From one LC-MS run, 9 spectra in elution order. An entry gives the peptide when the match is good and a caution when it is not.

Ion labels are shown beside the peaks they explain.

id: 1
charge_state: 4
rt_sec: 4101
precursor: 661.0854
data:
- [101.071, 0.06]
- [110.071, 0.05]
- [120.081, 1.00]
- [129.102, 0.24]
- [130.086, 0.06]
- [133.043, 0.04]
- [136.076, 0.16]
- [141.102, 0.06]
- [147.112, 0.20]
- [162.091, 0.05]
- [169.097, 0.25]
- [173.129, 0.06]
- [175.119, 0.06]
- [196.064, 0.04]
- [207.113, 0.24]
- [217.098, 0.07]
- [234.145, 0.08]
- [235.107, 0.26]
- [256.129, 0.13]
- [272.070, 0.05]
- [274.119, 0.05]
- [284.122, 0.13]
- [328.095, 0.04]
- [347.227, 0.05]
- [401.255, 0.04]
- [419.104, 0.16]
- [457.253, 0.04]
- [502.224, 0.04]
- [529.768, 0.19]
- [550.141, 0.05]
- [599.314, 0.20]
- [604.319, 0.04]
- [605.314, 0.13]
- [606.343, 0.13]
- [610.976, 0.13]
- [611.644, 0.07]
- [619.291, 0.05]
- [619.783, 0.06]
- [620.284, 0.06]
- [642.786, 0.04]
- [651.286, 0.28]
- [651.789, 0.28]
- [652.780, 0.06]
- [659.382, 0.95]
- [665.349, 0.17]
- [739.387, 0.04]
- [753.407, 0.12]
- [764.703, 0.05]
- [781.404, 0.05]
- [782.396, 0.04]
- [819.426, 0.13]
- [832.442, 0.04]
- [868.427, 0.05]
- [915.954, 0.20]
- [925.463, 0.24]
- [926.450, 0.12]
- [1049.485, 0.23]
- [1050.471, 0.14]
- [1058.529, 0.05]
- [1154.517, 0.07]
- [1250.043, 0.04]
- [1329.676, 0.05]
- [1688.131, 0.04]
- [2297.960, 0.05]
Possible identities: unknown
Observed mass: 2640.312 Da

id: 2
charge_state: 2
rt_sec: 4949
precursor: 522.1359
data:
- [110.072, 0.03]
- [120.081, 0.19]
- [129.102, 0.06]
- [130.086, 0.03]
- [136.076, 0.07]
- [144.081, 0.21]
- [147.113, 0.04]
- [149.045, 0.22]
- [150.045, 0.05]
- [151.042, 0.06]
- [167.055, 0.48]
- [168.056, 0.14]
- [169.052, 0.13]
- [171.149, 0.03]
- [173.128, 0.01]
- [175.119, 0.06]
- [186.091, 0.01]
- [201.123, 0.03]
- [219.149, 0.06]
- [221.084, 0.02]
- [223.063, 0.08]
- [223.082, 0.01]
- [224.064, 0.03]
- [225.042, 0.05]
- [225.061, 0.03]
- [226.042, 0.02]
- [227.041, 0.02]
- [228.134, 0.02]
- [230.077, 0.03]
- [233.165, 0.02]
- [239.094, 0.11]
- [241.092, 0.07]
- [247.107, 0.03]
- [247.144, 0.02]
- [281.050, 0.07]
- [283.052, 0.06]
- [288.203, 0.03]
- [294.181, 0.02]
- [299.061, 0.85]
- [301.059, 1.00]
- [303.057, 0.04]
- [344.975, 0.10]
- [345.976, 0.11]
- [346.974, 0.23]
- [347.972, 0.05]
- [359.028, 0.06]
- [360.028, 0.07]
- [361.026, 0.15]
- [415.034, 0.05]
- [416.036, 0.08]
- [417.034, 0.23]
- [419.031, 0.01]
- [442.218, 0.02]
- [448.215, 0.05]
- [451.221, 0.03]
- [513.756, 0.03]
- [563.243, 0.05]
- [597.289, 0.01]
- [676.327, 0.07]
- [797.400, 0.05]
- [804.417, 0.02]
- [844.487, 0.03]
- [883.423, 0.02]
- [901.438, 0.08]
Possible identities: none found
Observed mass: 1042.257 Da

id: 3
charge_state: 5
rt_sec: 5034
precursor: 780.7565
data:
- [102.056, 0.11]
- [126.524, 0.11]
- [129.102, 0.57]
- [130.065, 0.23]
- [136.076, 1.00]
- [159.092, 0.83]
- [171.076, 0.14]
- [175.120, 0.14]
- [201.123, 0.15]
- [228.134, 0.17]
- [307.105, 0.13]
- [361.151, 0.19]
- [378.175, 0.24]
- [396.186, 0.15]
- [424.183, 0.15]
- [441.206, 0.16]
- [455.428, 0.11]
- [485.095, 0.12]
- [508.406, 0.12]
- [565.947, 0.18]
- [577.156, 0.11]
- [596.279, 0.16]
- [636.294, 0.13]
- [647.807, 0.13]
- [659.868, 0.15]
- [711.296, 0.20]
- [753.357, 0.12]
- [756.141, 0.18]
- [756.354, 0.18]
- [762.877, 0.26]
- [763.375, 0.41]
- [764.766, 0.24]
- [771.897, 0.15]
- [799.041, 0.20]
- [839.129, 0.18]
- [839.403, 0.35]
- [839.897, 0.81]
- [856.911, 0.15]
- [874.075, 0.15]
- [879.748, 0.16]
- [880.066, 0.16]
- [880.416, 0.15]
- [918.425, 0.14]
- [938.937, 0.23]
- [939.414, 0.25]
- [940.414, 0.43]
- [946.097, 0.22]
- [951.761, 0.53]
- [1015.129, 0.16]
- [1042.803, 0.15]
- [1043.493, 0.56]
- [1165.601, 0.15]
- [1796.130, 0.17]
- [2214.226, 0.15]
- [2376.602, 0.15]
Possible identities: no confident match
Observed mass: 3898.746 Da

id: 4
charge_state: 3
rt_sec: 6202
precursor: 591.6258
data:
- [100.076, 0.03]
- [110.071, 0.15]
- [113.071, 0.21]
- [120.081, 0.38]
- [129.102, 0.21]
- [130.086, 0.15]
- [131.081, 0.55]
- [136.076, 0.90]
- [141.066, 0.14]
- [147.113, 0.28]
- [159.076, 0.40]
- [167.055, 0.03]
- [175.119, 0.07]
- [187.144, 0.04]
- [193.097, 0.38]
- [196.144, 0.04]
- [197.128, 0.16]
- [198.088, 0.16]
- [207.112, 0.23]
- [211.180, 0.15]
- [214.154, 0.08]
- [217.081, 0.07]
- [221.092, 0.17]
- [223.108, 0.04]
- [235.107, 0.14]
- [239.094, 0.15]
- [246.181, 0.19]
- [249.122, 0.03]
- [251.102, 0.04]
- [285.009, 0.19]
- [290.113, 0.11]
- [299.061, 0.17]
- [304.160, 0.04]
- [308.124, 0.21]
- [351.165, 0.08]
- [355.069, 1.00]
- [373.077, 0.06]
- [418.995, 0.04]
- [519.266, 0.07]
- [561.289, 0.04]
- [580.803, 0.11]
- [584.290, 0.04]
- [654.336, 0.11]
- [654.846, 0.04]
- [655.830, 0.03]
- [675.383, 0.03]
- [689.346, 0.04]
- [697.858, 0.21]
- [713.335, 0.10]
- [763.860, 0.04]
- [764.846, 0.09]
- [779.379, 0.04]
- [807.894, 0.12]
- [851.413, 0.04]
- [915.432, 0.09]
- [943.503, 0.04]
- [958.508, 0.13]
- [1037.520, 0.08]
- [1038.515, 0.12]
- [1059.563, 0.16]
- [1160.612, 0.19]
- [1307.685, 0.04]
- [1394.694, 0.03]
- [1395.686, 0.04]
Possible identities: unknown
Observed mass: 1771.856 Da

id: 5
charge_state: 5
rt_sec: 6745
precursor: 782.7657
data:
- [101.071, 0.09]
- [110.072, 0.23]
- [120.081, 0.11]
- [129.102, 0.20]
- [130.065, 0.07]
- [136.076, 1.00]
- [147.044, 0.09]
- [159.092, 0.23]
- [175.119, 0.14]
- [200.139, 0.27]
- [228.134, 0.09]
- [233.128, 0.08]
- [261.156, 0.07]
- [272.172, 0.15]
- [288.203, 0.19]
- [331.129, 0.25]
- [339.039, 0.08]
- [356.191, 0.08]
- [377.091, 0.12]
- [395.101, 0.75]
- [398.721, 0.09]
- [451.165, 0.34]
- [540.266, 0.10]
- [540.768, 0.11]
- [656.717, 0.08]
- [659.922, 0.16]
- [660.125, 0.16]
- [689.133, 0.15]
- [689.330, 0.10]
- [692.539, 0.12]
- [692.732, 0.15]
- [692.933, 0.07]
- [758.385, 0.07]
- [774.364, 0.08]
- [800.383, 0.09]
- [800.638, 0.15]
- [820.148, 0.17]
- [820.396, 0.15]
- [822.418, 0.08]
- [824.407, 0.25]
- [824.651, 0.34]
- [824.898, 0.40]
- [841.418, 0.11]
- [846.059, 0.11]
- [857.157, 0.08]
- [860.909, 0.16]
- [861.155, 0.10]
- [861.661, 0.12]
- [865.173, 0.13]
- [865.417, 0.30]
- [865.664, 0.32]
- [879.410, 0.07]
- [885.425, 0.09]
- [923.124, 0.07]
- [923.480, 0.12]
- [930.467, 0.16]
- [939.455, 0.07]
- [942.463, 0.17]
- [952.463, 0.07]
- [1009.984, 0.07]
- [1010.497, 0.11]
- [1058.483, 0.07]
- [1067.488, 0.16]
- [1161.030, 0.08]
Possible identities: none found
Observed mass: 3908.792 Da

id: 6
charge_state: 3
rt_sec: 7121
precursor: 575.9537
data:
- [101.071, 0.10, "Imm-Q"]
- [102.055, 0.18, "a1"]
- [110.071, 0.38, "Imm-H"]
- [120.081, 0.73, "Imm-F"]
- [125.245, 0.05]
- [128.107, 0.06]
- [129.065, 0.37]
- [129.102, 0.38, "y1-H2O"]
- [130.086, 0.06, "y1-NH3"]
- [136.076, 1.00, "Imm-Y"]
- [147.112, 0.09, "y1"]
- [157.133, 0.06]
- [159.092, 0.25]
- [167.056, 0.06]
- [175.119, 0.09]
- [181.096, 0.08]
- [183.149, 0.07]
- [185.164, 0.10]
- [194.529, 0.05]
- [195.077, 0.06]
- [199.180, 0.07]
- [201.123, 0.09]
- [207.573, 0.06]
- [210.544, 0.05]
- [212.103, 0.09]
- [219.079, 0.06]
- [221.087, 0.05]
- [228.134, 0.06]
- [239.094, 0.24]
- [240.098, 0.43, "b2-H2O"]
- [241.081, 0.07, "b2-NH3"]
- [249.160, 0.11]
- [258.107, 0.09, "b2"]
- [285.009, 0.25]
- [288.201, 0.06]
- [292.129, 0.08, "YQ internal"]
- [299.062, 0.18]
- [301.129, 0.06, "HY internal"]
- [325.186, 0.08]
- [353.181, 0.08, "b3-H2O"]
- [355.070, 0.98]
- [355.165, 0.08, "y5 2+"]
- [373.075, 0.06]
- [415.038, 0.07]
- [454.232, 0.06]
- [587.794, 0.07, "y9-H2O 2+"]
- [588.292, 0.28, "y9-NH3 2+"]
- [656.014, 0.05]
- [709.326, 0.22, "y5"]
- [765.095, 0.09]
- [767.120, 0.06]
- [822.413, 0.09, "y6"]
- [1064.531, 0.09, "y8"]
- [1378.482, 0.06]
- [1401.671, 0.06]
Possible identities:
  EQLYQEIIHYFDK (probable)
Molecular formula: C81H116N18O24 | Observed mass: 1724.839 Da | Residues the ladder does not order: E1-Q2, L3-Q5, E6-I7, H9-D12

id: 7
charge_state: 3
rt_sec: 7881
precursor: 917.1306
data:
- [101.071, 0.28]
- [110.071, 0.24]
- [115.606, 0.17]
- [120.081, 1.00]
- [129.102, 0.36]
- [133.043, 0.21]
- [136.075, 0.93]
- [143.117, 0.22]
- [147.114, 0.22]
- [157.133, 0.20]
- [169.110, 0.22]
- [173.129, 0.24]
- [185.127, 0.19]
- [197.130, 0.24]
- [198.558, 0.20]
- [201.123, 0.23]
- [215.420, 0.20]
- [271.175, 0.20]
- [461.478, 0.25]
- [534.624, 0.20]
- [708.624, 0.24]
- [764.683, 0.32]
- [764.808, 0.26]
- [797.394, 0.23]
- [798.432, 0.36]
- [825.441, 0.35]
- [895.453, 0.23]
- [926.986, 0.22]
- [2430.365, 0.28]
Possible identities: not identified
Observed mass: 2748.370 Da

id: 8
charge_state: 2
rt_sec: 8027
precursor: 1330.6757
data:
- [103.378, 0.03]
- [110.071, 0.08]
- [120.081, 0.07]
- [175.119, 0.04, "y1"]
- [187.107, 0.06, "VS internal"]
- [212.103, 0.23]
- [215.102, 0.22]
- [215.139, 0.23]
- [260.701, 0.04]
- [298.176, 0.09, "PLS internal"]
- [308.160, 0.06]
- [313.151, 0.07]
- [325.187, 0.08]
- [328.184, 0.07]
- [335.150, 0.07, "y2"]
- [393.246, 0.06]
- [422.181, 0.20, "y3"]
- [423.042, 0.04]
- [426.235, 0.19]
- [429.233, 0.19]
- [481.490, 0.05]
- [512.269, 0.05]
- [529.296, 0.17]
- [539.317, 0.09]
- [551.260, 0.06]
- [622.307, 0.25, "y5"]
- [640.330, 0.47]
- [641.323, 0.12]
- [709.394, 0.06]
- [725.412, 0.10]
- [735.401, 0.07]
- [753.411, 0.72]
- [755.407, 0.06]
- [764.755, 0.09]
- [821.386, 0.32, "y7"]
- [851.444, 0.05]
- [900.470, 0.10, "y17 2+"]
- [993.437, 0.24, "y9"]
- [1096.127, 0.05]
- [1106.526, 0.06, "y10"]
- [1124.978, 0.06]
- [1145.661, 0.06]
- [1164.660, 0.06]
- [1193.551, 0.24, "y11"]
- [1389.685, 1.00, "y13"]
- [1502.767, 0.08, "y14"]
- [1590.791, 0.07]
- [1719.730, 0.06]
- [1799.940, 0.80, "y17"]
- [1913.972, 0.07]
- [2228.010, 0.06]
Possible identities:
  [Acetyl]-DILM[Oxidation]TQTPLSLPVSLGDQASISC[Carbamidomethyl]R (probable)
Molecular formula: C112H190N30O40S2 | Observed mass: 2659.337 Da | Residues the ladder does not order: D1-T7, P8-S10, P12-V13, G16-D17, Q18-A19, S20-I21

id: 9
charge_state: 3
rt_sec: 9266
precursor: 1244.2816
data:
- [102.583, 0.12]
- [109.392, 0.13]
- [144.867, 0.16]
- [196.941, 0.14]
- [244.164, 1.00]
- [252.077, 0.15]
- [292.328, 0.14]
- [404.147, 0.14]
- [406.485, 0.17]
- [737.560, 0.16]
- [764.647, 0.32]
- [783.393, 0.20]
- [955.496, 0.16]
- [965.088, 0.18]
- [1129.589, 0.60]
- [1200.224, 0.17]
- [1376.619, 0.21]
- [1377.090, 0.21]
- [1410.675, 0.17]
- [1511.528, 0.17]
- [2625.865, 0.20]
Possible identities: unknown
Observed mass: 3729.823 Da

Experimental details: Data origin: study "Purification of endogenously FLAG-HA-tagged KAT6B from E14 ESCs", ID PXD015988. Organism of origin: Mus musculus. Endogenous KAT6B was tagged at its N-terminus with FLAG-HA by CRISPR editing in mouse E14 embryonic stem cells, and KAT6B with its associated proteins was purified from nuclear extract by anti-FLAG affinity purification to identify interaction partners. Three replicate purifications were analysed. Sample conditions: strain: E14 embryonic stem cells; material: nuclear extract; genotype: endogenous N-terminal FLAG-HA-tagged Kat6b; treatment: FLAG affinity purification, bait KAT6B; extract: anti-FLAG pull-down eluate, in-gel trypsin digest. Cleaved with trypsin. The mass spectrometer used was Orbitrap Fusion Lumos, with HCD as the fragmentation method.